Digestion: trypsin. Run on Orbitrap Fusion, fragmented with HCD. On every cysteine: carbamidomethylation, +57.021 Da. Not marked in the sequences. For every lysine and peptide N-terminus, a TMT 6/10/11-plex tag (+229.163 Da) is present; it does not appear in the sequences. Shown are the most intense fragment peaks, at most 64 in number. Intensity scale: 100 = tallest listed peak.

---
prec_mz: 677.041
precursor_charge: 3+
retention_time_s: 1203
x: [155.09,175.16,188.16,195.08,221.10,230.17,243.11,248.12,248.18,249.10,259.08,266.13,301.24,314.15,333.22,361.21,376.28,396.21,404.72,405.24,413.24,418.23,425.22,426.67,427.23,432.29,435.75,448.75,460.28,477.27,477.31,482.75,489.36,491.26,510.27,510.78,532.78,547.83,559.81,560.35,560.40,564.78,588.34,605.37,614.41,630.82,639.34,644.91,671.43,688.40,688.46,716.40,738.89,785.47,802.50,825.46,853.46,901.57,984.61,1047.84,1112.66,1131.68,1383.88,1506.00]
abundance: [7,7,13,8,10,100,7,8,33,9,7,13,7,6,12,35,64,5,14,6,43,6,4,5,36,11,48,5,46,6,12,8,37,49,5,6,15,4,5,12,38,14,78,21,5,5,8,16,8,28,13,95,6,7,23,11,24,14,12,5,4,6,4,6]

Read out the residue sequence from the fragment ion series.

The precursor ion (m/z 677.041, charge 3+) has a neutral mass of 2028.101 Da.

The y series is read from the C-terminus and starts from water plus a proton (19.018):
y1 376.28: +357.26 = K(+229.16)
y2 489.36: +113.08 = L/I
y3 560.40: +71.04 = A
y4 688.46: +128.06 = Q
y5 802.50: +114.04 = N
y6 901.57: +99.07 = V
MH+ exceeds the last y ion by 1127.54, corresponding to an open gap

For the b series, read from the N-terminus and start from a proton (1.007):
b1 361.21: +360.20 = M with the terminal +229.16
b2 460.28: +99.07 = V
b3 588.34: +128.06 = Q
b4 716.40: +128.06 = Q
b5 853.46: +137.06 = H

The complement of y 901.57 lies 275.09 from b 853.46: a gap that could be M(+15.99) + Q

Combined: MVQQH<gap 275.09>VNQALK. These steps give only the mass of each gap. Mass does not tell L from I, so L stands for either.

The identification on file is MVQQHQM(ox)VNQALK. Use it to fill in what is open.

275.09 = QM(ox) (calculated 275.094)
Its calculated mass is 2028.101 Da, and the precursor gives 2028.101.

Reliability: secure
Peak assignments:
230.17 → tag ion
716.40 → b4
588.34 → b3
376.28 → y1
491.26 → b6²⁺
460.28 → b2
560.40 → y3
489.36 → y2
427.23 → b5²⁺
361.21 → b1
688.40 → a4
853.46 → b5
802.50 → y5
564.78 → b7²⁺
901.57 → y6
688.46 → y4
266.13 → int. QH
333.22 → a1
560.35 → a3
984.61 → y7-CH4SO
825.46 → a5
432.29 → a2
671.43 → y4-NH3
482.75 → b6-NH3²⁺
243.11 → int. NQ
785.47 → y5-NH3
418.23 → b5-H2O²⁺
314.15 → int. NQA
1112.66 → y8-CH4SO